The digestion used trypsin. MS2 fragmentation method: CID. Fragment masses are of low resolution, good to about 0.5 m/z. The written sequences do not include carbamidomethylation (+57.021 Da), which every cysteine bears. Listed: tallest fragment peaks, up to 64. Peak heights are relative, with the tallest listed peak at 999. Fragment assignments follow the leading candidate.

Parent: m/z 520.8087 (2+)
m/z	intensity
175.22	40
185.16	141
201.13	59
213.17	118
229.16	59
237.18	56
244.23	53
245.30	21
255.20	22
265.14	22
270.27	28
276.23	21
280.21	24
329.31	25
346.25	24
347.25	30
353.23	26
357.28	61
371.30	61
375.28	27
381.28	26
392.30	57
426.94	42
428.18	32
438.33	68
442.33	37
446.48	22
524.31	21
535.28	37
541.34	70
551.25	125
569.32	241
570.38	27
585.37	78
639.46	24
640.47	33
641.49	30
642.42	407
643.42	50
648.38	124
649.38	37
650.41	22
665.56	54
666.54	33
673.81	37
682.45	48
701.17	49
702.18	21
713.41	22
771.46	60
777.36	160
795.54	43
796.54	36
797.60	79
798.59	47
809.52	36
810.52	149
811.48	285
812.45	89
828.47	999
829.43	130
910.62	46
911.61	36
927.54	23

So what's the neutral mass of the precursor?
1039.603 Da; that is (m/z − 1.00728) times 2.

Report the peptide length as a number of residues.
A total of 10 residues.

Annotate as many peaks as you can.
[(175.22, "y1"), (185.16, "a2"), (213.17, "b2"), (357.28, "y3-H2O"), (371.30, "a4"), (375.28, "y3"), (381.28, "b4-H2O"), (438.33, "b5-H2O"), (541.34, "a6"), (551.25, "b6-H2O"), (569.32, "b6"), (570.38, "b6+i"), (585.37, "y5"), (642.42, "y6"), (643.42, "y6+i"), (648.38, "b7-H2O"), (649.38, "b7-H2O+i"), (771.46, "y7"), (810.52, "y8-H2O"), (811.48, "y8-NH3"), (812.45, "y8-NH3+i"), (828.47, "y8"), (829.43, "y8+i"), (927.54, "y9")]

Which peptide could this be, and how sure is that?
LVGEGLPSLR (99%)

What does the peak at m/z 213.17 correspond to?
Peak m/z 213.17 -> b2: the first 2 residues (LV), charge 1+.

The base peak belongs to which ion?
Peak at m/z 828.47, assigned y8: the last 8 residues (GEGLPSLR), charge 1+.